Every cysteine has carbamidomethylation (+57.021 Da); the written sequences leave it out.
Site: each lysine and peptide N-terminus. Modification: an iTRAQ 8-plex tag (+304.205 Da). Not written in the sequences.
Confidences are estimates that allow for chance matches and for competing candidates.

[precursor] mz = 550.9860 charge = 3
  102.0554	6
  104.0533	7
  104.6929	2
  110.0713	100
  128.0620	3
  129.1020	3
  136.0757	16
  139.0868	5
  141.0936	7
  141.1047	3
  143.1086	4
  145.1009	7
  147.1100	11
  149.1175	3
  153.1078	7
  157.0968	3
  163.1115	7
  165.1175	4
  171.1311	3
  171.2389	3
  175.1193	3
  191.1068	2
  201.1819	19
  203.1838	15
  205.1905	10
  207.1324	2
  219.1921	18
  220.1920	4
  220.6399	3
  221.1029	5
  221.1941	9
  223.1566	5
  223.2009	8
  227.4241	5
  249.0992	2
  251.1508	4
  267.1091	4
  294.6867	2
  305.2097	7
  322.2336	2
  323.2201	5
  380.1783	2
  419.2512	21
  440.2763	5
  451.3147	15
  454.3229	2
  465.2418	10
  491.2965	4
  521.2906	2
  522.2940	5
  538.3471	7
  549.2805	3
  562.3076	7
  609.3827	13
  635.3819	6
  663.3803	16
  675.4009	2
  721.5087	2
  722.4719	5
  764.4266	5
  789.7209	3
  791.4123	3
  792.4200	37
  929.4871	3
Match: NMLEHLASK
P(correct): 99%
Runners-up: none
PTMs: only the fixed ones | Molecular formula: C58[13C]14H123N19[15N]2O20S | Monoisotopic mass: 1649.9384 Da | Bonds covered: 7 of 8 | Observed mass: 1649.936 Da
Labelled peaks:
ion	m/z
imm. E	102.0554
imm. M	104.0533
imm. H	110.0713
int. EH-H2O	249.0992
int. HL	251.1508
int. EH	267.1091
cleaved tag	305.2097
b1	419.2512
y1	451.3147
b5++	465.2418
a2	522.2940
y2	538.3471
y3	609.3827
a3	635.3819
b3	663.3803
y4	722.4719
a4	764.4266
b4	792.4200
b5	929.4871

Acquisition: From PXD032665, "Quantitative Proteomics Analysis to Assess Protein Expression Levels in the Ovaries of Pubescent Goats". The sample analysed here came from Capra hircus. Recorded for this sample: strain: Anhui white goat; material: ovary; itraq mix: prepubertal and pubertal ovaries. For digestion, trypsin was used. Mass spectrometer used: Q Exactive HF.